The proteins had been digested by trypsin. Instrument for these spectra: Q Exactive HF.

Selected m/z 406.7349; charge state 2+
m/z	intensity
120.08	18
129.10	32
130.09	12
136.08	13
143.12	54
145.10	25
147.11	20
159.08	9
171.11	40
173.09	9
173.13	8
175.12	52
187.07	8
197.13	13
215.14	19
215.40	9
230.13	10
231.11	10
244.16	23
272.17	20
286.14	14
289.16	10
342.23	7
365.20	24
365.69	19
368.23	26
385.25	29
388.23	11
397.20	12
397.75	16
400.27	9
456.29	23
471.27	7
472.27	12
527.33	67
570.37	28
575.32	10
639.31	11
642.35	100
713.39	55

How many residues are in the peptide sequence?
Length: 8 residues.

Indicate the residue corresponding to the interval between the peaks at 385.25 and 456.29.
That is a gap of 71.04, so it matches alanine (A) (residue mass 71.04).

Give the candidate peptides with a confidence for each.
VADAAPLR - 99%

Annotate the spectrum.
143.12 a2+; 159.08 internal AD-CO; 171.11 b2+; 175.12 y1+; 187.07 internal AD; 286.14 b3+; 368.23 y3-NH3+; 385.25 y3+; 456.29 y4+; 527.33 y5+; 642.35 y6+; 713.39 y7+

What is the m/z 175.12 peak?
That peak, m/z 175.12, is y1+: the last residue (R), charge 1+.

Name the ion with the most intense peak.
m/z 642.35 is identified as y6+, representing the last 6 residues (DAAPLR), charge 1+.